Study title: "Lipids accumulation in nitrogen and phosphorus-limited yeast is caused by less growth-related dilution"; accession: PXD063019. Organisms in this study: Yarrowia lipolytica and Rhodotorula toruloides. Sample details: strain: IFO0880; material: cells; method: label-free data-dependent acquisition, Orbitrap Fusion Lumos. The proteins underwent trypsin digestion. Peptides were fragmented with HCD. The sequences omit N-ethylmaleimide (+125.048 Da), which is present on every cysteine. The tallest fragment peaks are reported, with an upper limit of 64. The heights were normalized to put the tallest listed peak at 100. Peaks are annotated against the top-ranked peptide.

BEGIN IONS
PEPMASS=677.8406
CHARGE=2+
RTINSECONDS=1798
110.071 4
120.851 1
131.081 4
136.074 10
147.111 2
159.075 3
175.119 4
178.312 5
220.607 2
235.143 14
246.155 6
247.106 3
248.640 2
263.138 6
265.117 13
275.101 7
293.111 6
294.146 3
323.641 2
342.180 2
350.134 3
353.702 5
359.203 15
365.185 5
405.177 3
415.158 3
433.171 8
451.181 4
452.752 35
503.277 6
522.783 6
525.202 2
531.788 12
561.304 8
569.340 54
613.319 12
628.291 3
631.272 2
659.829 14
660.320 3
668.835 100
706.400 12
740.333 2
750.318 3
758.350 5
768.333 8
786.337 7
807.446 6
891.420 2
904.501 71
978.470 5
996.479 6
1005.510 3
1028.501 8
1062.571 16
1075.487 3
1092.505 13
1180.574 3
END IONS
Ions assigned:
  175.119 y1 +R
  359.203 y3 +PS
  569.340 y5 +PL
  706.400 y6 +H
  353.702 y6^2
  807.446 y7 +T
  904.501 y8 +P
  452.752 y8^2
  503.277 y9^2 +T
  1062.571 y10 +G
  531.788 y10^2
  613.319 y11^2 +Y
  293.111 b2 +EY
  350.134 b3 +G
  451.181 b4 +T
  786.337 b7 +PTH
  996.479 b9 +PL
  342.180 y3-NH3
  522.783 y10-H2O^2
  275.101 b2-H2O
  433.171 b4-H2O
  631.272 b6-H2O
  768.333 b7-H2O
  978.470 b9-H2O
  265.117 a2
  758.350 a7
  668.835 precursor-H2O^2
  131.081 internal GT-CO
  159.075 internal GT
  110.071 imm. H
  136.074 imm. Y
Plausible peptides:
- EYGTPTHPLPSR	99%
PTMs: none
Molecular formula: C60H91N17O19
Calculated mass: 1353.6677 Da
Explained intensity: 78%
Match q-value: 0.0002
Precursor neutral mass: 1353.667 Da
Stretches of unproven order: P8-L9, P10-S11